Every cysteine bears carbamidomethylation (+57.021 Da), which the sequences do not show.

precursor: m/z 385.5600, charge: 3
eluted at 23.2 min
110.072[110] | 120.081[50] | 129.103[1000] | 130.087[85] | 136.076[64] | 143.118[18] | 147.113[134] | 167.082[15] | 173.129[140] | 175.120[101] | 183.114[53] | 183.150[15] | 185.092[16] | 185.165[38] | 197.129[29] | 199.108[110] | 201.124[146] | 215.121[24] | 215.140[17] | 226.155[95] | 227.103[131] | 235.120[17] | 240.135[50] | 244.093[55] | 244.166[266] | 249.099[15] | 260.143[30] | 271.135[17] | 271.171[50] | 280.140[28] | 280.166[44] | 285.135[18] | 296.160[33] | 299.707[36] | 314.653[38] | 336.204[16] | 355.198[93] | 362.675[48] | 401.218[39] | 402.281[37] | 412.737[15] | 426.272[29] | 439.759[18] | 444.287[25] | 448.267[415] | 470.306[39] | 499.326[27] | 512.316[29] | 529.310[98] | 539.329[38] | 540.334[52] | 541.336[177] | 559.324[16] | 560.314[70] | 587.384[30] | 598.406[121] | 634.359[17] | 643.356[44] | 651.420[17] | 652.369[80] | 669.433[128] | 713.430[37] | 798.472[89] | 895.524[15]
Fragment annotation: {"147.11": "y1", "244.17": "y2", "444.29": "y4", "541.34": "y5", "271.17": "y5^2", "669.43": "y6", "798.47": "y7", "895.52": "y8", "448.27": "y8^2", "512.32": "y9^2", "260.14": "b2", "129.10": "y1-H2O", "130.09": "y1-NH3", "226.16": "y2-H2O", "426.27": "y4-H2O", "651.42": "y6-H2O", "439.76": "y8-NH3^2", "355.20": "internal KPE", "652.37": "internal PEKPSL"}
First choice: MKPEKPSLPK
Confidence: confident
PTMs: none
Monoisotopic mass: 1153.6529 Da
Intensity explained: 56%
Taxon: Homo sapiens
Order taken from the database: S7-L8

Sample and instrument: The material is from Homo sapiens. Digested with trypsin. MS/MS fragmentation: HCD.